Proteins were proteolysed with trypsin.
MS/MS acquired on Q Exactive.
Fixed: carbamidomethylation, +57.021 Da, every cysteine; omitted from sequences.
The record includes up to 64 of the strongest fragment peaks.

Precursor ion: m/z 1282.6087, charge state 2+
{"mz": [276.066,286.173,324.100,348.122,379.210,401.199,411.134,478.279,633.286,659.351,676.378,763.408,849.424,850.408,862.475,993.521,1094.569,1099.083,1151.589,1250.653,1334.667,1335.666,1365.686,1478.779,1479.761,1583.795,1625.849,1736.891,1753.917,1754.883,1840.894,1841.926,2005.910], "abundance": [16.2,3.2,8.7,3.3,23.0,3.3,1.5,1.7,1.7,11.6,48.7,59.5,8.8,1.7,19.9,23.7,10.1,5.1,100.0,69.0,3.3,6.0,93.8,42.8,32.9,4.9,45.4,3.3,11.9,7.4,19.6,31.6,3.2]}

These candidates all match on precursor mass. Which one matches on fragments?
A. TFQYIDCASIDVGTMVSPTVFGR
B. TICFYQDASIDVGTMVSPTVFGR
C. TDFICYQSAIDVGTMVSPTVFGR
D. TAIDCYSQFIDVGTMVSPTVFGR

D, which is TAIDCYSQFIDVGTMVSPTVFGR. Count the b and y ions that match: 11 for A, 11 for B, 11 for C and 16 for D.

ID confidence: 0.99
Explained peaks: 379.210 -> y3, 478.279 -> y4, 676.378 -> y6, 763.408 -> y7, 862.475 -> y8, 993.521 -> y9, 1094.569 -> y10, 1151.589 -> y11, 1250.653 -> y12, 1365.686 -> y13, 1478.779 -> y14, 1625.849 -> y15, 1753.917 -> y16, 1840.894 -> y17, 286.173 -> b3, 401.199 -> b4, 659.351 -> y6-NH3, 1736.891 -> y16-NH3, 276.066 -> internal DC, 324.100 -> internal CY, 411.134 -> internal CYS